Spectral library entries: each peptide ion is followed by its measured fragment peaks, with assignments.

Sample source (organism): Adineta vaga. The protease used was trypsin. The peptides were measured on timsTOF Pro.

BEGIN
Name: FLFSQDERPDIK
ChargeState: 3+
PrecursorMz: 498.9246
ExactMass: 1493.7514
mz | relative abundance (%) | ion
233.164 | 28 | a2
247.104 | 11 | 
261.158 | 19 | b2
286.137 | 10 | 
288.203 | 11 | 
346.176 | 12 | 
346.230 | 11 | 
353.168 | 11 | 
364.234 | 16 | 
373.202 | 14 | 
374.244 | 26 | 
379.208 | 52 | y6^2
472.278 | 20 | y4
475.215 | 11 | 
483.309 | 15 | 
492.241 | 11 | y8-17^2
493.231 | 10 | 
494.237 | 100 | 
500.626 | 17 | 
511.303 | 33 | 
544.273 | 40 | y9^2
546.284 | 12 | 
551.261 | 16 | 
576.263 | 15 | 
596.396 | 12 | 
604.261 | 43 | 
606.272 | 11 | 
607.320 | 76 | 
608.802 | 11 | y10-18^2
613.260 | 10 | 
616.272 | 28 | 
617.806 | 45 | y10^2
618.304 | 61 | y10^2 isotope
624.386 | 37 | 
628.382 | 19 | y5
629.793 | 12 | 
634.393 | 25 | 
674.858 | 16 | 
710.366 | 12 | 
723.335 | 39 | 
724.288 | 22 | 
724.352 | 13 | 
740.397 | 11 | y6-17
741.322 | 13 | 
744.375 | 22 | 
745.377 | 22 | 
748.476 | 11 | 
751.331 | 37 | 
756.361 | 10 | 
757.424 | 50 | y6
759.423 | 21 | 
811.326 | 19 | 
828.349 | 40 | 
830.489 | 22 | 
860.563 | 13 | 
872.448 | 72 | y7
887.507 | 15 | 
975.419 | 91 | 
983.471 | 12 | y8-17
1000.514 | 24 | y8
1070.505 | 14 | y9-17
1087.537 | 84 | y9
1088.527 | 60 | 
1089.545 | 15 | 
END
Conf.: confident, 99%

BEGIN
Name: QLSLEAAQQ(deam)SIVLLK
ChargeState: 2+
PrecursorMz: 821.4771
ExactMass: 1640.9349
mz | relative abundance (%) | ion
298.178 | 11 | 
312.156 | 8 | b3-17
329.181 | 13 | b3
330.166 | 6 | internal-SLE
369.254 | 11 | 
373.280 | 12 | y3
379.233 | 8 | 
380.242 | 6 | 
397.246 | 25 | 
407.231 | 11 | 
424.258 | 17 | b4-18
425.245 | 23 | b4-17
431.255 | 6 | 
458.224 | 15 | internal-QQ(deam)SI
459.295 | 6 | 
472.350 | 13 | y4
510.271 | 5 | 
511.255 | 6 | 
528.284 | 10 | 
543.318 | 9 | a5
553.297 | 16 | b5-18
554.289 | 27 | b5-17
559.323 | 9 | 
571.310 | 27 | b5
582.290 | 7 | 
585.438 | 6 | y5
607.304 | 7 | 
624.336 | 8 | b6-18
625.320 | 37 | b6-17
633.370 | 8 | 
635.336 | 6 | 
635.837 | 6 | 
642.347 | 11 | b6
643.314 | 18 | 
644.308 | 6 | 
672.413 | 8 | 
672.468 | 24 | y6
683.412 | 5 | 
696.355 | 8 | b7-17
713.378 | 11 | b7
742.379 | 16 | 
786.444 | 18 | 
801.508 | 29 | y7
811.981 | 8 | 
812.467 | 100 | precursor-18^2
823.430 | 8 | b8-18
823.456 | 5 | 
855.469 | 10 | 
899.527 | 32 | 
929.475 | 5 | 
929.566 | 48 | y8
984.586 | 6 | 
998.599 | 7 | 
1000.602 | 57 | y9
1013.626 | 6 | 
1070.657 | 14 | 
1071.641 | 60 | y10
1113.624 | 9 | 
1200.681 | 27 | y11
1244.665 | 19 | 
1246.672 | 12 | 
1313.767 | 6 | y12
1314.751 | 6 | 
1400.803 | 13 | y13
END
Conf.: confident, 99%

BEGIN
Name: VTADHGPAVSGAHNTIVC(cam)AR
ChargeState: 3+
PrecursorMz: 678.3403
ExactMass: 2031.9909
mz | relative abundance (%) | ion
408.228 | 18 | 
435.164 | 23 | 
443.171 | 13 | 
463.740 | 15 | 
479.242 | 12 | 
485.752 | 41 | y8^2
496.249 | 14 | a5
505.260 | 14 | y4
507.255 | 19 | 
507.267 | 13 | 
522.761 | 91 | 
524.248 | 34 | b5
544.279 | 13 | 
549.947 | 53 | 
551.260 | 26 | 
581.271 | 23 | b6
586.797 | 14 | 
588.959 | 26 | 
593.290 | 16 | y11^2
595.629 | 14 | 
609.305 | 19 | 
611.636 | 26 | y18^3
612.302 | 13 | 
618.339 | 63 | y5
639.637 | 12 | 
640.312 | 13 | 
642.824 | 28 | y12^2
645.317 | 27 | y19^3
645.652 | 65 | 
658.319 | 13 | 
659.317 | 14 | 
660.297 | 21 | 
668.799 | 24 | 
669.314 | 19 | 
672.339 | 52 | precursor-18^3
672.669 | 98 | precursor-17^3
672.717 | 15 | 
686.331 | 42 | 
692.331 | 18 | 
719.382 | 100 | y6
720.395 | 38 | 
721.365 | 18 | 
726.870 | 29 | y14^2
727.376 | 29 | y14^2 isotope
746.881 | 22 | y15-17^2
751.370 | 14 | 
755.387 | 70 | y15^2
756.378 | 15 | b16-17^2
803.903 | 12 | 
817.408 | 17 | 
818.275 | 12 | 
823.913 | 20 | y16^2
833.434 | 89 | y7
836.411 | 17 | 
863.406 | 13 | 
881.928 | 19 | 
916.940 | 42 | y18^2
947.467 | 26 | 
953.469 | 12 | y8-17
970.487 | 24 | y8
992.475 | 20 | b11
1044.512 | 89 | 
1063.514 | 58 | b12
1185.573 | 13 | y11
END
Conf.: confident, 99%